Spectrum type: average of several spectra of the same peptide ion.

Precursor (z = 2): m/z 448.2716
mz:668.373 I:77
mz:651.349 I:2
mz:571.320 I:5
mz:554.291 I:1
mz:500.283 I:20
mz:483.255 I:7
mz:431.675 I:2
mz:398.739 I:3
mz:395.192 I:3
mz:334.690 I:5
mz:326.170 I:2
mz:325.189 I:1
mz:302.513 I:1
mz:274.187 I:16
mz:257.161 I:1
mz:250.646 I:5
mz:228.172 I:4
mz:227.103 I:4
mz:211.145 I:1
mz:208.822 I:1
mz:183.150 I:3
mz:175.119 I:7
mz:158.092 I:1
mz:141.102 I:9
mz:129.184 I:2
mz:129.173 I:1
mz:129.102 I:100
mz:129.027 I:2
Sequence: VKPAPEVR (secure, 99%)
PTMs: none; Formula: C40H70N12O11; Matched intensity: 57%; Protein match: Sigma factor-binding protein Crl (crl, P24251); Location: 44-51; Residues whose order the peaks leave open: P5-E6
Identified fragments:
158.092,y1-NH3
175.119,y1
211.145,b2-NH3
227.103,int PE
228.172,b2
250.646,y4^2+
257.161,y2-NH3
274.187,y2
326.170,int PEV
334.690,y6^2+
395.192,int PAPE
398.739,y7^2+
483.255,y4-NH3
500.283,y4
554.291,y5-NH3
571.320,y5
651.349,y6-NH3
668.373,y6

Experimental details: Source organism: Escherichia coli. MS2 fragmentation method: HCD.